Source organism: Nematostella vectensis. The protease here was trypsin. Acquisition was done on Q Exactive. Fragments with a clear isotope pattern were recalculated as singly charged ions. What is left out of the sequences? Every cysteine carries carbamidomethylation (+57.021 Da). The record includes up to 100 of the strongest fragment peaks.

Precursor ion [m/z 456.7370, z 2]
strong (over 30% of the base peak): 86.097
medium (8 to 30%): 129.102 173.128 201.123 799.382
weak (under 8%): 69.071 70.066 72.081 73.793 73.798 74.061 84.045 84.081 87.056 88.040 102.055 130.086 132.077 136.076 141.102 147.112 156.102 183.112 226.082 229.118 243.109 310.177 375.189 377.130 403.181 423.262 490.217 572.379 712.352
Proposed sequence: ISSSDLYK 99%
Modifications: none
Molecular formula: C40H65N9O15
Monoisotopic mass: 911.4600 Da
Backbone bonds with an ion: 6 of 7
Species: Nematostella vectensis
Observed mass: 911.459 Da
Labelled peaks: 147.112 (y1) | 310.177 (y2) | 423.262 (y3) | 712.352 (y6) | 799.382 (y7) | 201.123 (b2) | 375.189 (b4) | 490.217 (b5) | 129.102 (y1-18) | 130.086 (y1-17) | 183.112 (b2-18) | 173.128 (a2) | 229.118 (internal DL) | 377.130 (internal SSSD) | 403.181 (internal SSDL) | 84.081 (Imm-K-17) | 86.097 (Imm-L/I) | 88.040 (Imm-D) | 136.076 (Imm-Y)